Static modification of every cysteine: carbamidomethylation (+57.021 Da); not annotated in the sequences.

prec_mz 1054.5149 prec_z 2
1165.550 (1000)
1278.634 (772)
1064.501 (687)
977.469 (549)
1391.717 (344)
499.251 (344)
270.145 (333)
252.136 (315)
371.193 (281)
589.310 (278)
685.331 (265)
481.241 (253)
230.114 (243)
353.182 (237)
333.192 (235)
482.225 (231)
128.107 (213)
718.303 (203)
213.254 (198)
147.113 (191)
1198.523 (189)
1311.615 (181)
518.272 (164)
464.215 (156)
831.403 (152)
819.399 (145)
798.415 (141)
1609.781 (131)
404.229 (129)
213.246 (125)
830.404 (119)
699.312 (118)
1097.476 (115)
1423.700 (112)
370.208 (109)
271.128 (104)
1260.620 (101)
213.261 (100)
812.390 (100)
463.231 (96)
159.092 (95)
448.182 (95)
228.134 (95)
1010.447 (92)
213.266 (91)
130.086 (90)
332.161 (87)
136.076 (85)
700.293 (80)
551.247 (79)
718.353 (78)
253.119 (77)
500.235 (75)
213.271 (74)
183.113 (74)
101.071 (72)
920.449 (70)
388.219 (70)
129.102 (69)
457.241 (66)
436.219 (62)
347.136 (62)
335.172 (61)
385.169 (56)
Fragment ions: 147.113 y1 +K | 798.415 y6 | 1423.700 y11 | 1609.781 y12 +W | 370.208 b3 +QIQ | 499.251 b4 +E | 685.331 b5 +W | 129.102 y1-H2O | 130.086 y1-NH3 | 353.182 b3-NH3 | 481.241 b4-H2O | 482.225 b4-NH3 | 101.071 a1 | 371.193 internal IQE | 136.076 imm(Y) | 159.092 imm(W)
Ranking:
1. QIQEWQ(+0.98)GYYINYKVM(+15.99)K [0.60]

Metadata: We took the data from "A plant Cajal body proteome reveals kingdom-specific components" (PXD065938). Source organism: Nicotiana benthamiana. Sample details: material: leaf; extract: streptavidin-enriched biotinylated proteins; treatment: biotin labelling; method: Q Exactive HF, top7; pooled peak list. The enzyme used for digestion was trypsin. Charge deconvolution was applied to those fragments whose charge was readable.